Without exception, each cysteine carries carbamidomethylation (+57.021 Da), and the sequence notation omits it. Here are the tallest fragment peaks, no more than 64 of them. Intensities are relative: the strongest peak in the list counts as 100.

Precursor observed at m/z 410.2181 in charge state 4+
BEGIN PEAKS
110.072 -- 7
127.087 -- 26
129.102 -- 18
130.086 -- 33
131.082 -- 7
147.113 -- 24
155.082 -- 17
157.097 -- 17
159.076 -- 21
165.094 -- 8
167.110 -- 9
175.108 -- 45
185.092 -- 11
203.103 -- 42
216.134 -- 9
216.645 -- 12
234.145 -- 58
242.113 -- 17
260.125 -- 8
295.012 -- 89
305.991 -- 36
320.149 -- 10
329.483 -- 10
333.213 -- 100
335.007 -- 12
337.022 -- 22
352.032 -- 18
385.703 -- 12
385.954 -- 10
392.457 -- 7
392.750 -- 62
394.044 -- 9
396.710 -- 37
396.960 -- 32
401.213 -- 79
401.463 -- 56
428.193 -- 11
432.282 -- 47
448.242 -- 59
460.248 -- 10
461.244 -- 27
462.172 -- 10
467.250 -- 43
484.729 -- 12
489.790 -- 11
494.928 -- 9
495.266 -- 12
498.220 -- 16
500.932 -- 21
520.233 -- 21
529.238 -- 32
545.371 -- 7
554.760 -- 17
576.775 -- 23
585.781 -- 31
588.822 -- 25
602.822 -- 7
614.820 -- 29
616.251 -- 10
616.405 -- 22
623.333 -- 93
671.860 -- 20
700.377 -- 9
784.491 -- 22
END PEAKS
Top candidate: TTGPSSEGHPAALVVSK
Estimated confidence: 0.99
Molecular formula: C70H116N20O25
Calculated mass: 1636.8420 Da
Species: Homo sapiens
Fragment assignments: y3 333.21, y8^2 392.75, y2 234.15, y4 432.28, a2 175.11, b2 203.10, y1-NH3 130.09, y12-H2O^2 588.82, y1 147.11, y8 784.49, y6 616.41, y1-H2O 129.10, b3-H2O 242.11, y4^2 216.65, y10^2 489.79, b2-H2O 185.09, y14^3 460.25, y3^2 167.11, y2-H2O 216.13, b3 260.13, y5 545.37, H immonium 110.07

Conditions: Sample origin: Homo sapiens. Enzyme: trypsin. Fragmented by HCD.